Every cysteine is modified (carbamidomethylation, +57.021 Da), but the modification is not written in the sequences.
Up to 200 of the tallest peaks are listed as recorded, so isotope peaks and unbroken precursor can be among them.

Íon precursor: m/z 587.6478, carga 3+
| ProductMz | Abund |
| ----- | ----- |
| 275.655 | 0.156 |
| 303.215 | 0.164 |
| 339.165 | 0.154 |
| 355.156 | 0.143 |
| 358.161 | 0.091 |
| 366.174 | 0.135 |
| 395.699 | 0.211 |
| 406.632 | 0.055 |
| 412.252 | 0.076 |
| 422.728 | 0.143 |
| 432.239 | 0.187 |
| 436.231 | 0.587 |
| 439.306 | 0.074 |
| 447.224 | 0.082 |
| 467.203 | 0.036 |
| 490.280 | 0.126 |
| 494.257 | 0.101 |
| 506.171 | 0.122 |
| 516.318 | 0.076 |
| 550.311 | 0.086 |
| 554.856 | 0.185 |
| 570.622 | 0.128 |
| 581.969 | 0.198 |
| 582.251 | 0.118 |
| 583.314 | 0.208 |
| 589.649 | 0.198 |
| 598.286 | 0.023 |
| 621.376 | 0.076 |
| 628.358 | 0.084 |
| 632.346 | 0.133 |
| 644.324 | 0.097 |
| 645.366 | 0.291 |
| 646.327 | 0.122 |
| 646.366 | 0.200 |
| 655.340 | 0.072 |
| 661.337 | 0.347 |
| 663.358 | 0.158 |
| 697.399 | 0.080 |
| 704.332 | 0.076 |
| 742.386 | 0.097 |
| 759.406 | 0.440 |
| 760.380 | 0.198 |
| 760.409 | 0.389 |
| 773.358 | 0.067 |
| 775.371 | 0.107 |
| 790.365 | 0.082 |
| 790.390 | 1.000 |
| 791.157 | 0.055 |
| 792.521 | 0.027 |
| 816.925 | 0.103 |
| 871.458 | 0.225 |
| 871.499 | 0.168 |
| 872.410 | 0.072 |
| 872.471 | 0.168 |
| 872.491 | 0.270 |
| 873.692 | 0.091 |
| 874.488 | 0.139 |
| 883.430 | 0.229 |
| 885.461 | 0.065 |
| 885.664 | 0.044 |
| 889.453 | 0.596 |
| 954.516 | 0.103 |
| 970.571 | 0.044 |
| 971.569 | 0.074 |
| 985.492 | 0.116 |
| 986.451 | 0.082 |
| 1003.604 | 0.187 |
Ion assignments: 516.318 [y4], 645.366 [y5 +E], 759.406 [y6 +N], 872.491 [y7 +L], 971.569 [y8 +V], 663.358 [y11^2 +PQE], 436.231 [b4], 661.337 [b6 +PQ], 790.390 [b7 +E], 395.699 [b7^2], 889.453 [b8 +V], 742.386 [y6-NH3], 954.516 [y8-NH3], 644.324 [b6-NH3], 773.358 [b7-NH3], 871.458 [b8-H2O], 872.410 [b8-NH3], 985.492 [b9-NH3], 581.969 [p-NH3^3], 358.161 [int. EN(+0.98)L], 646.366 [y5 M+1], 760.409 [y6 M+1]
Putative IDs:
* HQGLPQEVLNEN(+0.98)LLR 0.95
Modified residues: deamidation on N12 | Formula: C76H125N23O25 | Monoisotopic mass: 1759.9217 Da | Mass error: -0.1 ppm | Share of listed intensity explained: 53% | Source protein: Alpha-S1-casein (CSN1S1, P02662) | Order not fixed by the main ion series: H1-L4, P5-Q6, N12-R15

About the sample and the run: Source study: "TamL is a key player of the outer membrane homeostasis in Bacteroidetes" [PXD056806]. Sample from Flavobacterium johnsoniae. Sample details: medium: CYE medium. The sample was digested using trypsin. Mass spectrometer: timsTOF Pro.